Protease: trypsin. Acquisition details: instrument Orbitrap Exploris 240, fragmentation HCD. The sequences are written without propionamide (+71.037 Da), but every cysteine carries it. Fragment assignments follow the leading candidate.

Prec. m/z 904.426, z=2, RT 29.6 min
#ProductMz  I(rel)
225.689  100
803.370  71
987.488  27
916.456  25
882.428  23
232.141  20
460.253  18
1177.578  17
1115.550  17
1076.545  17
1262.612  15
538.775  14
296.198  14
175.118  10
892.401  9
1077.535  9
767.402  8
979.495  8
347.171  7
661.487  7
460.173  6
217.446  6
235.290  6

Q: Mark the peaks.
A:
| m/z | ion |
|---|---|
| 803.370 | y7 |
| 987.488 | y9 |
| 916.456 | y8 |
| 232.141 | y2 |
| 460.253 | y4 |
| 1115.550 | y10 |
| 1262.612 | y11 |
| 175.118 | y1 |
| 892.401 | b8 |
| 347.171 | y3 |

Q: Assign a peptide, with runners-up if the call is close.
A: ISDTEFQALPMDLDGR
Chance of being right: 99%

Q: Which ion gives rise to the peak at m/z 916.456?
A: Assignment for m/z 916.456: y8, i.e. the last 8 residues (LPMDLDGR), charge 1+.

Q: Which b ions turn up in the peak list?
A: b8.

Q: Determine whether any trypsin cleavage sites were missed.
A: It has none.